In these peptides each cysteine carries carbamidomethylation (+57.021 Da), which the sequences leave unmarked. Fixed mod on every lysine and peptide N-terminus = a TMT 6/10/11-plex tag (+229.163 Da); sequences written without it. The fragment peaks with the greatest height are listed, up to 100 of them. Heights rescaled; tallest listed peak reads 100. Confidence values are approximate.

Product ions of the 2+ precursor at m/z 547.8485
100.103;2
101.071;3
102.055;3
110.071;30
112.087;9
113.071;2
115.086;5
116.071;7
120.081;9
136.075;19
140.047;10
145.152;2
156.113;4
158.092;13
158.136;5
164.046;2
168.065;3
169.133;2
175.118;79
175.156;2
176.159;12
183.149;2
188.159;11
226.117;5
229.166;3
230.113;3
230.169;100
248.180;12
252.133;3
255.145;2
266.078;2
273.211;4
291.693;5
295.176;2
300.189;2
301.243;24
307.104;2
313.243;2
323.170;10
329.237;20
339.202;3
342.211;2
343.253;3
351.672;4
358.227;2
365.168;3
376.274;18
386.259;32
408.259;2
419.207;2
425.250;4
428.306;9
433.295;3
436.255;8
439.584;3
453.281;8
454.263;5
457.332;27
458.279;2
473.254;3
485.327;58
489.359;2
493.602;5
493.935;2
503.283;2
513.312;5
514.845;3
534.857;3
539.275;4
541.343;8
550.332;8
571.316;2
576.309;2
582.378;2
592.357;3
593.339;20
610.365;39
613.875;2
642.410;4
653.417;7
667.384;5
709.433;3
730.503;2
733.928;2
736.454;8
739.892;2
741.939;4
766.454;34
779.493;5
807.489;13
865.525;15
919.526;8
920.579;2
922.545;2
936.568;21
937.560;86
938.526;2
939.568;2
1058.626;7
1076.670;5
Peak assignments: 175.118 -> y1 +R | 513.312 -> y5 | 610.365 -> y6 +P | 709.433 -> y7 +V | 766.454 -> y8 +G | 329.237 -> b1 +V | 386.259 -> b2 +G | 485.327 -> b3 +V | 582.378 -> b4 +P | 736.454 -> b6 +PG | 807.489 -> b7 +A | 920.579 -> b8 +L | 158.092 -> y1-NH3 | 342.211 -> y3-NH3 | 593.339 -> y6-NH3 | 301.243 -> a1 | 457.332 -> a3 | 779.493 -> a7 | 226.117 -> internal PGA | 252.133 -> internal PPG | 323.170 -> internal PPGA | 339.202 -> internal PGAL | 436.255 -> internal PPGAL | 112.087 -> Imm-R-NH3 | 230.169 -> intact tag
Peptide candidates:
#1 VGVPPGALR [0.99]
Mods: only the fixed ones
Molecular formula: C47[13C]4H88N13[15N]O12
Error: +1.3 ppm
Bond coverage: 7 of 8
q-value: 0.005
Protein: WASH complex subunit 3 (NEMVEDRAFT_v1g196311, A7RF75)
Species: Nematostella vectensis
Observed mass: 1093.682 Da

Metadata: The biological material was derived from Nematostella vectensis. Recorded for this sample: material: decellularized mesoglea (extracellular matrix). Digested with trypsin. The peptides were measured on Q Exactive.